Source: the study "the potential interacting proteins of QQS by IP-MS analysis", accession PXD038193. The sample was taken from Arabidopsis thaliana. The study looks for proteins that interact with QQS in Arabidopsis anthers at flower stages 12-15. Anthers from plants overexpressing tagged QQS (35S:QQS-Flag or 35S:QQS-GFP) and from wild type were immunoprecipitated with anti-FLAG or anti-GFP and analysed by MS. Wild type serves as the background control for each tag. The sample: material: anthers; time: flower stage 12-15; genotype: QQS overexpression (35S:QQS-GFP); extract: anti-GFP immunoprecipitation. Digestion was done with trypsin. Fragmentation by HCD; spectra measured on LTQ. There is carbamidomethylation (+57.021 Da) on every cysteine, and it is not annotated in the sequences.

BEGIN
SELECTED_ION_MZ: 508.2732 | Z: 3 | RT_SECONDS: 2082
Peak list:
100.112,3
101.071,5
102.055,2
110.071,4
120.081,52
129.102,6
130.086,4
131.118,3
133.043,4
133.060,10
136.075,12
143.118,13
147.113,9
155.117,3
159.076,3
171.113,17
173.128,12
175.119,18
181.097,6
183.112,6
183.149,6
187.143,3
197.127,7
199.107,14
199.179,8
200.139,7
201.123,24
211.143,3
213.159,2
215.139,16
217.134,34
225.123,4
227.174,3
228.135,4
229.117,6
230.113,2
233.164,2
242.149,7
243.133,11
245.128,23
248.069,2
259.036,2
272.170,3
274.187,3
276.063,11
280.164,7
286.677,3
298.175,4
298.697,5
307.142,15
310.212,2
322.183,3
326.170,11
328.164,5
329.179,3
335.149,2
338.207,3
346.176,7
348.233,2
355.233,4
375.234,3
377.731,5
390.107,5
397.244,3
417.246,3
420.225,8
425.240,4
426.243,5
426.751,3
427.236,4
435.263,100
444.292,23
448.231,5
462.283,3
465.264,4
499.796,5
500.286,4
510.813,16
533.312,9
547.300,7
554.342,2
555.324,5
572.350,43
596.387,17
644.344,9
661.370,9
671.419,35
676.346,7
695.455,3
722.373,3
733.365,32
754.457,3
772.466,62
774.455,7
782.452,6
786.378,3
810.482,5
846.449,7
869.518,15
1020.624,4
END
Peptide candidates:
1. DCNIPLDVPVKPR - good
Mods: only the fixed ones
Precursor mass error: +0.3 ppm
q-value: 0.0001
Observed mass: 1521.798 Da
Explained peaks:
* 175.119 = y(1)
* 272.170 = y(2)
* 596.387 = y(5)
* 298.697 = y(5)++
* 695.455 = y(6)
* 348.233 = y(6)++
* 810.482 = y(7)
* 462.283 = y(8)++
* 1020.624 = y(9)
* 510.813 = y(9)++
* 276.063 = b(2)
* 390.107 = b(3)
* 248.069 = a(2)
* 133.043 = immonium C(cam)
Likely also present: FPTVQGIVR (2+, m/z 508.80): b(2) 245.128, y(2) 274.187, b(3) 346.176, y(4) 444.292, y(5) 572.350, y(6) 671.419, y(7) 772.466, y(8) 869.518